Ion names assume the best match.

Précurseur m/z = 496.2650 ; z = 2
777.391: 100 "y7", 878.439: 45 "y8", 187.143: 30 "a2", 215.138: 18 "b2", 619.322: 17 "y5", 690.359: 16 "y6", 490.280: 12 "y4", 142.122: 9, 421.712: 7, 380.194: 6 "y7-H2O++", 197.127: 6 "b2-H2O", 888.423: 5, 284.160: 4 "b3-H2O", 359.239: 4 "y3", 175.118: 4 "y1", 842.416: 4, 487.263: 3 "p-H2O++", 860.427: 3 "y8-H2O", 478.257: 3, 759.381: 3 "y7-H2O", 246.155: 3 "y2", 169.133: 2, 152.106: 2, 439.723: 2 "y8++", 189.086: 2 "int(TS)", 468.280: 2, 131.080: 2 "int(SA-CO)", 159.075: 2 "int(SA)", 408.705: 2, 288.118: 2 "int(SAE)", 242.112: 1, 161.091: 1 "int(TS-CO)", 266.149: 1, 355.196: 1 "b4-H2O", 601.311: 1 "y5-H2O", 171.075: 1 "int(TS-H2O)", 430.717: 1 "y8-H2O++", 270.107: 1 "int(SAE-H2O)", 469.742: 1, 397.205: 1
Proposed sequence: ITSAEMLAR
Assignment confidence: high
Competing matches: none found
PTMs: none
Monoisotopic mass: 990.5168 Da
Matched intensity: 88%
Backbone bonds with an ion: 8 of 8
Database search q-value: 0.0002
Observed mass: 990.515 Da
Cleavage: one end was not made by the enzyme
Residues whose order the peaks leave open: none

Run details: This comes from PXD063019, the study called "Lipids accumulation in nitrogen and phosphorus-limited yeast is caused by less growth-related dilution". The study's record names Yarrowia lipolytica and Rhodotorula toruloides. Conditions of this sample: strain: IFO0880; material: cells; method: label-free data-dependent acquisition, Orbitrap Fusion Lumos. The proteins underwent trypsin digestion. Note that fragmentation was by HCD.